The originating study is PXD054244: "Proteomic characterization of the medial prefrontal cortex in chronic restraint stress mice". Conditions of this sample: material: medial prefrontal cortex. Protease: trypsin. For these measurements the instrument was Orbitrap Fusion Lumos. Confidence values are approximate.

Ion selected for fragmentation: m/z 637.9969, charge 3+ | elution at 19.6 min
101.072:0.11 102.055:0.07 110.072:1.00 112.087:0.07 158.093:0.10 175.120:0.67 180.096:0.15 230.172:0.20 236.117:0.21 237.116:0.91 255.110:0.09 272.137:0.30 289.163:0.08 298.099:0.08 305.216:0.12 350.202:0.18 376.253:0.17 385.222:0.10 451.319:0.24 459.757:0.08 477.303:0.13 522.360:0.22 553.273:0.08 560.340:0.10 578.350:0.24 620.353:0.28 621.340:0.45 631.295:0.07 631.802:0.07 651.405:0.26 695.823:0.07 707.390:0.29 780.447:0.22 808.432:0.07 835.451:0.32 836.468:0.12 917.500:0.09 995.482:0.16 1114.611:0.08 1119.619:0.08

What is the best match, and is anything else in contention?
1. [TMTpro]-ATTEQC[Carbamidomethyl]HEEAK[TMTpro] | secure, 99%

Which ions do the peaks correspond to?
451.319: y(1), 522.360: y(2), 651.405: y(3), 780.447: y(4), 917.500: y(5), 376.253: b(1), 477.303: b(2), 578.350: b(3), 707.390: b(4), 835.451: b(5), 995.482: b(6), 631.295: b(8)^2, 695.823: b(9)^2, 560.340: b(3)-H2O, 298.099: int. C[Carbamidomethyl]H, 101.072: immonium Q, 102.055: immonium E, 110.072: immonium H, 305.216: whole tag, 631.802: b(8)^2 M+1